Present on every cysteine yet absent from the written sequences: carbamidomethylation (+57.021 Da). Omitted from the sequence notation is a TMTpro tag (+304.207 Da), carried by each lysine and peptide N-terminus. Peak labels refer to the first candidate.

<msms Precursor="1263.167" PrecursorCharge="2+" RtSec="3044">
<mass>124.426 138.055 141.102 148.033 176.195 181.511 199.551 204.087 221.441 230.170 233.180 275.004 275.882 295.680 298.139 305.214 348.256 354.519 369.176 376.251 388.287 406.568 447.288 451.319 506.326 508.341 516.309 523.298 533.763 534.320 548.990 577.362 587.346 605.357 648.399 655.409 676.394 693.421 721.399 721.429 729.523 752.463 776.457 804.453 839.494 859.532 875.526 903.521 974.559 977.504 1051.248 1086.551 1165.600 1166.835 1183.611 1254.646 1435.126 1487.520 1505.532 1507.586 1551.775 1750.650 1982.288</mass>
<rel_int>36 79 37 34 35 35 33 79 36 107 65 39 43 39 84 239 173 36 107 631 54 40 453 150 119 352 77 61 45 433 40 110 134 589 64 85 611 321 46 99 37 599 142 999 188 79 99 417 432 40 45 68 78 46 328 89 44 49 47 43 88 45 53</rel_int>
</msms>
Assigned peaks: 451.319 [y1 +K], 508.341 [y2 +G], 655.409 [y3 +F], 752.463 [y4 +P], 839.494 [y5 +S], 1086.551 [y7 +SC], 1183.611 [y8 +P], 1254.646 [y9 +A], 1551.775 [y12 +PAE], 376.251 [b1 +A], 447.288 [b2 +A], 534.320 [b3 +S], 605.357 [b4 +A], 676.394 [b5 +A], 804.453 [b6 +Q], 903.521 [b7 +V], 974.559 [b8 +A], 1165.600 [y8-18], 516.309 [b3-18], 587.346 [b4-18], 348.256 [a1], 506.326 [a3], 577.362 [a4], 648.399 [a5], 776.457 [a6], 875.526 [a7], 298.139 [PAE internal], 369.176 [APAE internal], 305.214 [tag ion]
First choice: AASAAQVAPAEAPSCSPFGK (99%)
PTMs: only the fixed ones
Theoretical neutral mass: 2524.3241 Da
Order taken from the database: P9-E11, S14-C15

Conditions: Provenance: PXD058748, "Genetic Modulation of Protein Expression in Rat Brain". Taxon: Rattus norvegicus. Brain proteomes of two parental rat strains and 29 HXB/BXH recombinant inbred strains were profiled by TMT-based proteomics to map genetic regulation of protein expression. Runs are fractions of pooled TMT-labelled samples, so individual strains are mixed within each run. Recorded for this sample: material: whole brain. Proteolysis: trypsin. Data were collected with HCD fragmentation on Orbitrap Fusion.